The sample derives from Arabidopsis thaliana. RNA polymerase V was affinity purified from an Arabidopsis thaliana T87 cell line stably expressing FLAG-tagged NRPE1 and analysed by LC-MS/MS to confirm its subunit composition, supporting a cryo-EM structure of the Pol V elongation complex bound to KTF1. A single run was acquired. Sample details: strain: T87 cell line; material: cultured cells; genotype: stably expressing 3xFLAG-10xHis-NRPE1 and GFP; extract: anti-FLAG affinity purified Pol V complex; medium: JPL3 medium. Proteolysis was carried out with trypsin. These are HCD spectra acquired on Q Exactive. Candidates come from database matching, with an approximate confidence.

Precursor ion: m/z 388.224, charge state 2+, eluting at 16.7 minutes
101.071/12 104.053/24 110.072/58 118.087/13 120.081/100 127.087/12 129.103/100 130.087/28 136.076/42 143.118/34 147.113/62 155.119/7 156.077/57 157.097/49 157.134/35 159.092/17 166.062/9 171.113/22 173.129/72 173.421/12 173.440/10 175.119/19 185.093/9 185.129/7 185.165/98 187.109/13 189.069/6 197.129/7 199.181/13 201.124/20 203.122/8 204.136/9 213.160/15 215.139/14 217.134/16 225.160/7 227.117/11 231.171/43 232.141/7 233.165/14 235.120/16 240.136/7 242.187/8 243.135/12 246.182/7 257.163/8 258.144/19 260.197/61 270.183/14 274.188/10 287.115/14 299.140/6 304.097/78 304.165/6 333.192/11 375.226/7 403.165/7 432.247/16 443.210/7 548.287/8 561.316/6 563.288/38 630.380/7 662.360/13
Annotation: 104.05 Imm-M, 129.10 y1-H2O, 130.09 y1-NH3, 147.11 y1, 185.17 a2, 213.16 b2, 242.19 y2-H2O, 260.20 y2, 304.10 internal MGD, 375.23 y3, 403.17 internal VMGD, 432.25 y4, 563.29 y5, 662.36 y6
Match: LVMGDLK
Est. probability: 99%
Modifications: none | Chemical formula: C34H62N8O10S | Calculated monoisotopic mass: 774.4310 Da | Bonds covered: 6 of 6 | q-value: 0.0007